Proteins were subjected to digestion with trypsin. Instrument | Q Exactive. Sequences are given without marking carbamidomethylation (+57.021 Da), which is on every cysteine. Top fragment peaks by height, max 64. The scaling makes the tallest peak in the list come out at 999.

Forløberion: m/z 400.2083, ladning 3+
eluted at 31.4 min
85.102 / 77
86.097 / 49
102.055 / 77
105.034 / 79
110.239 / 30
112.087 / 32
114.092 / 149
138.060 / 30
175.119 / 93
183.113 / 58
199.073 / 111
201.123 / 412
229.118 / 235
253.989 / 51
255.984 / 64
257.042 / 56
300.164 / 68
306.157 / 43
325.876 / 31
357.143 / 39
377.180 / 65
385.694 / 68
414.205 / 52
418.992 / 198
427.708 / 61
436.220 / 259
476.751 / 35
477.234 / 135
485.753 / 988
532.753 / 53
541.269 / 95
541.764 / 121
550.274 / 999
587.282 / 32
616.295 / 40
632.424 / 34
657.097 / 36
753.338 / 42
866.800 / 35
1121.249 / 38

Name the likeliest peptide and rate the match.
1. VEVTHRGNMR 0.99

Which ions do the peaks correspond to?
immonium E 102.06
immonium R-NH3 112.09
y1 175.12
a2 201.12
b2 229.12
y2 306.16
y6-NH3²⁺ 377.18
y6²⁺ 385.69
y7-NH3²⁺ 427.71
y7²⁺ 436.22
y8-H2O²⁺ 476.75
y8-NH3²⁺ 477.23
y8²⁺ 485.75
y9-H2O²⁺ 541.27
y9-NH3²⁺ 541.76
y9²⁺ 550.27
y5-NH3 616.30